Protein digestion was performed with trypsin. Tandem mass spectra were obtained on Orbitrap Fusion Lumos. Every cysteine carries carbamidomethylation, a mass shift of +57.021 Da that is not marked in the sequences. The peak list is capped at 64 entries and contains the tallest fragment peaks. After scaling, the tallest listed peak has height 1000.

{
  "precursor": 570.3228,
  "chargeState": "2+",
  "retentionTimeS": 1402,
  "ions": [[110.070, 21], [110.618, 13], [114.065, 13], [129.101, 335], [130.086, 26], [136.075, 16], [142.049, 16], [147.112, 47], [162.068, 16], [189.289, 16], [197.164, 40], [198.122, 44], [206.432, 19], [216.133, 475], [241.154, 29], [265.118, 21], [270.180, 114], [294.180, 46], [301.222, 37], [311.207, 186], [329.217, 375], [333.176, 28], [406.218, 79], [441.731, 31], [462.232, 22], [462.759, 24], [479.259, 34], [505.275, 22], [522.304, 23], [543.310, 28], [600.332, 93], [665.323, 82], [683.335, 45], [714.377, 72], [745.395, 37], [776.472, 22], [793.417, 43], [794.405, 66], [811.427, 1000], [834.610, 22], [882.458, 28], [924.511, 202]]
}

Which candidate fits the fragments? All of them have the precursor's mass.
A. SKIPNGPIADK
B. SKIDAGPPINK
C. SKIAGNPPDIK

SKIPNGPIADK, labeled A.

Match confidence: firm
Matched peaks: 129.101 y_1-H2O, 130.086 y_1-NH3, 147.112 y_1, 198.122 b_2-H2O, 216.133 b_2, 301.222 a_3, 311.207 b_3-H2O, 329.217 b_3, 333.176 y_3, 406.218 y_8^2, 462.759 y_9^2, 479.259 internal PNGPI, 522.304 b_5-H2O, 543.310 y_5, 600.332 y_6, 714.377 y_7, 793.417 y_8-H2O, 794.405 y_8-NH3, 811.427 y_8, 924.511 y_9